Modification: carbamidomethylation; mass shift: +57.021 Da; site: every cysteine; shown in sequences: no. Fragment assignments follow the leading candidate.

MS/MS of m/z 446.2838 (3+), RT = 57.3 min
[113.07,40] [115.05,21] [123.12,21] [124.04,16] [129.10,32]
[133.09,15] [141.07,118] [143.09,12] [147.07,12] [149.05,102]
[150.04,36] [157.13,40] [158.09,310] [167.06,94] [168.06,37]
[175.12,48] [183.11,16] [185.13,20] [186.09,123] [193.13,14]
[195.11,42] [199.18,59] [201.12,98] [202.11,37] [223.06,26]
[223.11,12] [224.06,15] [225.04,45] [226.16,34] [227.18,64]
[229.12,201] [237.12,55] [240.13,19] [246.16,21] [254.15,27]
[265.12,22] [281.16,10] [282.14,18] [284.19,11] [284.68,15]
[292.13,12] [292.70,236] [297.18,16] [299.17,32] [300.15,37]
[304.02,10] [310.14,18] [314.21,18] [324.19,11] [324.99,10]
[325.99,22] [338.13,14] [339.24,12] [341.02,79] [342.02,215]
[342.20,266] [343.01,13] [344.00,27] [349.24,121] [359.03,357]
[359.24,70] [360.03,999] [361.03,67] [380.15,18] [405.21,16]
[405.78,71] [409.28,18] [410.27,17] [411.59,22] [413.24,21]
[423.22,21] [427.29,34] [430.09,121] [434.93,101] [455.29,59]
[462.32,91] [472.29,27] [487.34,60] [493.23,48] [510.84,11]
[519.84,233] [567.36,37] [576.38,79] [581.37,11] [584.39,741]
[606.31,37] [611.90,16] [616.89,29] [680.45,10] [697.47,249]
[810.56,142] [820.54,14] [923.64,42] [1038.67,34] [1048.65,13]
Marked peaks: 158.09 = a2, 175.12 = y1, 186.09 = b2, 246.16 = y2, 281.16 = b3-H2O, 282.14 = b3-NH3, 284.19 = y5-NH3 2+, 292.70 = y5 2+, 299.17 = b3, 300.15 = internal ALD, 339.24 = internal LPK, 342.20 = internal LDL, 349.24 = y6 2+, 359.24 = y3, 405.78 = y7 2+, 413.24 = internal ALDL, 455.29 = internal LDLL, 462.32 = y8 2+, 487.34 = y4, 510.84 = y9-H2O 2+, 519.84 = y9 2+, 567.36 = y5-NH3, 576.38 = y10 2+, 584.39 = y5, 611.90 = y11 2+, 680.45 = y6-NH3, 697.47 = y6, 810.56 = y7, 923.64 = y8, 1038.67 = y9
Suggested sequence: NALDLLLPKLAR
Match confidence: 99%
Other contenders: n/a
Mods: none
Chemical formula: C61H109N17O16
Mass error: +4.3 ppm
Protein: Adenylosuccinate lyase (ADSL, P30566)
Protein's organism: Homo sapiens
Neutral mass: 1335.830 Da
Stretches of unproven order: none

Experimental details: The sample comes from Homo sapiens. Proteins were cut into peptides with trypsin. Spectra were recorded on Q Exactive using HCD fragmentation.